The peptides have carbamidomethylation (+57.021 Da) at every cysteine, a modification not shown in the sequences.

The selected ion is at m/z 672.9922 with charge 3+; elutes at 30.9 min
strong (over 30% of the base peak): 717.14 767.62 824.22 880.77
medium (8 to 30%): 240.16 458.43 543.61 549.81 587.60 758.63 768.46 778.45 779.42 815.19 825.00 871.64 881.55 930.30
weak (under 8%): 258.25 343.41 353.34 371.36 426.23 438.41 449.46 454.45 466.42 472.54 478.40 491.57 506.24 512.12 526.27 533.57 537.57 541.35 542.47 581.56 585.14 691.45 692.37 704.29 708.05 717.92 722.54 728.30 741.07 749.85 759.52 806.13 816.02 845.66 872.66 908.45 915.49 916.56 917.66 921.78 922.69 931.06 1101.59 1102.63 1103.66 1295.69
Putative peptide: GTVIITHGHGEHSESYHR, 99%
Mods: none
Precursor mass error: -0.7 ppm
Share of listed intensity explained: 70%
From protein: Lysophospholipase (B9G79_03735, A0A1Z3N5J5)
Residues: 29-46
Residues the ladder does not order: G1-T2, G8-H9, G10-E11, E14-R18
Fragment assignments:
240.16,b3-H2O
258.25,b3
353.34,b4-H2O
371.36,b4
458.43,y7(2+) or y3-NH3
466.42,b5-H2O
549.81,y14(3+)
587.60,y15(3+)
691.45,y5
692.37,y5 13C
717.14,y12(2+)
722.54,b7
758.63,y13-H2O(2+)
767.62,y13(2+)
778.45,y6
815.19,y14-H2O(2+)
824.22,y14(2+)
871.64,y15-H2O(2+)
880.77,y15(2+)
915.49,y7
930.30,y16(2+)
1101.59,y9
1102.63,b11
1103.66,b11 13C
1295.69,y11

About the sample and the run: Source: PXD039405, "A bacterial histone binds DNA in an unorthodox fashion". The sample: organism: Bdellovibrio bacteriovorus; material: cells; extract: sucrose gradient top fraction (soluble cytosolic proteins); method: LTQ Orbitrap Velos, CID, 120 min stepped gradient. Protein cleavage by trypsin. Fragmentation | CID. The fragment scans are low resolution (about ±0.5 m/z).